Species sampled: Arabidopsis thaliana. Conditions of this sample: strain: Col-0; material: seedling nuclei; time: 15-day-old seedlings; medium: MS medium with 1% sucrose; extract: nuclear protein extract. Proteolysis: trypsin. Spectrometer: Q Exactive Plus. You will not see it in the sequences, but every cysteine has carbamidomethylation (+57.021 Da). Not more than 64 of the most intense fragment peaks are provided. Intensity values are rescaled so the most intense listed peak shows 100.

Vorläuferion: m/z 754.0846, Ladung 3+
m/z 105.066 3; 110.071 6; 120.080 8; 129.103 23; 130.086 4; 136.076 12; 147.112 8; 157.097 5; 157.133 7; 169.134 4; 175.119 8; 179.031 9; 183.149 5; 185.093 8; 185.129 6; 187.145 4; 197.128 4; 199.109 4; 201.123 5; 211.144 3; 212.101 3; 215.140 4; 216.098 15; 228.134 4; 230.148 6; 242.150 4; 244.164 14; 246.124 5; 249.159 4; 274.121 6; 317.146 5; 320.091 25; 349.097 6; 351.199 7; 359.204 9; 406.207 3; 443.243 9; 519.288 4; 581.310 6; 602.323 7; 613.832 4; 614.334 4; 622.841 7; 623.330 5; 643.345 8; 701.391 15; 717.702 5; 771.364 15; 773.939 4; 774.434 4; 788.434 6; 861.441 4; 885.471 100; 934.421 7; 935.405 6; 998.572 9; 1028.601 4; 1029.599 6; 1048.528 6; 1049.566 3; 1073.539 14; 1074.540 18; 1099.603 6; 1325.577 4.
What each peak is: 175.119 y1, 701.391 y6, 351.199 y6++, 788.434 y7, 885.471 y8, 443.243 y8++, 998.572 y9, 1099.603 y10, 216.098 b2, 317.146 b3, 643.345 b6, 1048.528 b10, 581.310 b11++, 622.841 b12-H2O++, 623.330 b12-NH3++, 406.207 int PPPN, 519.288 int PPPNL
Ranked matches:
* SQTKPTPPPNLTLPSPTISQR (prob. 0.99)
Formula: C99H166N28O32 | Calculated mass: 2259.2223 Da | Mass error: +4.3 ppm | Intensity explained: 40% | Bonds covered: 10 of 20 | Observed mass: 2259.232 Da